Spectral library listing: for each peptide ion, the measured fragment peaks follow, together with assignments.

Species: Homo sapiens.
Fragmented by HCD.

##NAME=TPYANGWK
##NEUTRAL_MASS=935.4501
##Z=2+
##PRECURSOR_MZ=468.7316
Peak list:
'110.072' '0.09'
'120.081' '0.15'
'129.055' '0.05'
'129.102' '0.18' y1-H2O
'130.086' '0.15' y1-NH3
'136.075' '0.27' Imm-Y
'147.113' '0.24' y1
'159.091' '0.07' Imm-W
'171.113' '0.21' a2
'175.119' '0.05'
'199.107' '0.08' b2
'209.102' '0.06'
'217.137' '0.18'
'226.144' '0.06'
'233.128' '0.16'
'251.151' '0.05'
'288.201' '0.05'
'337.213' '0.08'
'354.238' '0.20'
'364.939' '0.09'
'366.936' '0.14'
'369.680' '0.05' y6^2+
'390.219' '0.05'
'418.208' '1.00' y7^2+
'424.922' '0.19'
'451.326' '0.06'
'452.308' '0.09'
'460.229' '0.07'
'504.254' '0.15' y4
'506.275' '0.05'
'522.601' '0.05'
'558.273' '0.05'
'560.067' '0.05'
'570.822' '0.05'
'575.294' '0.44' y5
'575.932' '0.05'
'709.695' '0.05'
'738.356' '0.71' y6
'835.412' '0.17' y7
'952.528' '0.14'
Estimated probability: 0.99

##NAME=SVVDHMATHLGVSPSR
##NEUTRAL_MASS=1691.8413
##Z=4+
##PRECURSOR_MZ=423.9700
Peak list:
'110.072' '0.35' Imm-H
'114.092' '0.09'
'120.081' '0.12'
'129.103' '0.09'
'136.076' '0.07'
'147.113' '0.11'
'159.113' '1.00' a2
'175.119' '0.12' y1
'187.108' '0.15' b2
'187.145' '0.07'
'201.124' '0.52'
'204.135' '0.08'
'220.120' '0.07'
'221.104' '0.10'
'248.114' '0.10'
'249.098' '0.21'
'253.093' '0.08' internal DH
'260.197' '0.08'
'352.161' '0.09' internal VDH
'359.204' '0.13' y3
'382.680' '0.12'
'396.677' '0.14'
'431.557' '0.24' y12^3+
'435.273' '0.08'
'446.238' '0.21' y4
'456.736' '0.08'
'469.899' '0.12' y13^3+
'481.731' '0.08'
'502.326' '0.09'
'502.922' '0.17' y14^3+
'503.257' '0.17' y14^3+ isotope
'511.763' '0.08'
'512.259' '0.24'
'545.306' '0.11' y5
'568.274' '0.07'
'578.310' '0.12'
'602.327' '0.77' y6
'704.345' '0.07' y13^2+
'715.410' '0.23' y7
'775.413' '0.41'
Estimated probability: 0.99

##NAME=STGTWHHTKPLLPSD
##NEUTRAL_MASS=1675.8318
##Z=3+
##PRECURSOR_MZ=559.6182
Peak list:
'110.072' '0.05' Imm-H
'116.071' '0.34'
'134.045' '0.11' y1
'136.076' '0.06'
'143.082' '0.28'
'157.097' '0.07' internal PS-CO
'161.092' '0.38' a2
'171.076' '0.07' b2-H2O
'183.149' '0.13' internal PL-CO
'185.093' '0.20' internal PS
'189.087' '0.27' b2
'211.144' '0.15' internal PL
'221.077' '0.16' y2
'249.160' '0.10'
'300.119' '0.13' y3-H2O
'318.130' '1.00' y3
'324.229' '0.07' internal PLL
'431.214' '0.06' y4
'452.325' '0.08' internal KPLL
'482.216' '0.06' internal GTWH
'488.208' '0.10'
'586.322' '0.17'
'620.849' '0.08'
'641.350' '0.06' y6
'662.855' '0.06'
'666.357' '0.06'
'666.865' '0.07'
'671.368' '0.07'
'671.858' '0.09'
'680.363' '0.19' b12^2+
'690.434' '0.10'
'736.384' '0.07'
'744.884' '0.18' y13^2+
'827.489' '0.10'
'841.386' '0.10'
'891.414' '0.08'
'1007.555' '0.06' y9
'1013.572' '0.07'
'1153.613' '0.07'
'1171.640' '0.25'
Estimated probability: 0.99

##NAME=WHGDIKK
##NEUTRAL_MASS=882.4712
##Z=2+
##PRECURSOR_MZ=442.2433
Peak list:
'110.072' '0.19' Imm-H
'129.103' '1.00' y1-H2O
'130.065' '0.14'
'130.087' '0.36' y1-NH3
'132.081' '0.12'
'147.113' '0.42' y1
'159.092' '0.57' Imm-W
'166.061' '0.09'
'170.060' '0.13'
'195.088' '0.17' internal HG
'224.119' '0.21'
'242.187' '0.12' internal IK
'257.198' '0.06' y2-H2O
'275.209' '0.16' y2
'292.106' '0.07'
'296.151' '0.09' a2
'307.119' '0.24'
'310.115' '0.28' internal HGD
'324.146' '0.69' b2
'340.199' '0.09' y6-H2O^2+
'349.204' '0.42' y6^2+
'368.194' '0.08'
'381.167' '0.06' b3
'388.292' '0.23' y3
'395.202' '0.08'
'423.200' '0.21' internal HGDI
'424.723' '0.10'
'433.731' '0.26' precursor-NH3^2+
'479.168' '0.39'
'496.195' '0.24' b4
'551.296' '0.13'
'560.342' '0.54' y5
'564.258' '0.16'
'581.285' '0.07' a5
'592.252' '0.10'
'609.281' '0.12' b5
'697.400' '0.31' y6
'719.380' '0.09'
'720.346' '0.18' b6-NH3
'755.381' '0.07'
Estimated probability: 0.99